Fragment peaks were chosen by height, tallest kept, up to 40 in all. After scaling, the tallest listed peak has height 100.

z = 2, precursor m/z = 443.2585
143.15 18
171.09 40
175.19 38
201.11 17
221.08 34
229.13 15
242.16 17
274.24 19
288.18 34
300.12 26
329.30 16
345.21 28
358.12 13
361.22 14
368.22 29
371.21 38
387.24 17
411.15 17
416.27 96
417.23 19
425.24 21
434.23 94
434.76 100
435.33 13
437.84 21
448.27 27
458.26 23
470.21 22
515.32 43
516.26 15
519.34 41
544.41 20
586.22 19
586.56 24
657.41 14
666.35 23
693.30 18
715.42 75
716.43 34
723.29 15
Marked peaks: a2 at 143.15, b2 at 171.09, y1 at 175.19, y2 at 288.18, b3 at 300.12, b4 at 371.21, y3 at 416.27, y3 M+1 at 417.23, p-H2O++ at 434.23, b5 at 470.21, y4 at 515.32, y4 M+1 at 516.26, y5 at 586.22, b7-H2O at 693.30, y6 at 715.42, y6 M+1 at 716.43
Leading candidate: VAEAVQLR
ID confidence: 99%
Theoretical neutral mass: 884.5080 Da | Precursor mass error: -6.2 ppm | Backbone bonds with an ion: 6 of 7 | Protein match: Ribosomal protein/NADH dehydrogenase domain-containing protein (AB1Y20_003780, A0AB34J5N8) | Position in protein: 153-160 | Organism: Prymnesium parvum | Observed mass: 884.502 Da

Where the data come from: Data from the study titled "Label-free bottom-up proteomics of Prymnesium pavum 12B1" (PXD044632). Sampled organism(s): Prymnesium parvum. Sample conditions: strain: 12B1; material: lyophilized cell pellet; extract: tryptic peptides (urea/SDS lysate). Proteolytic enzyme: trypsin. Instrument: Orbitrap Fusion (fragmentation by CID). MS2 resolution: low (0.5 m/z tolerance).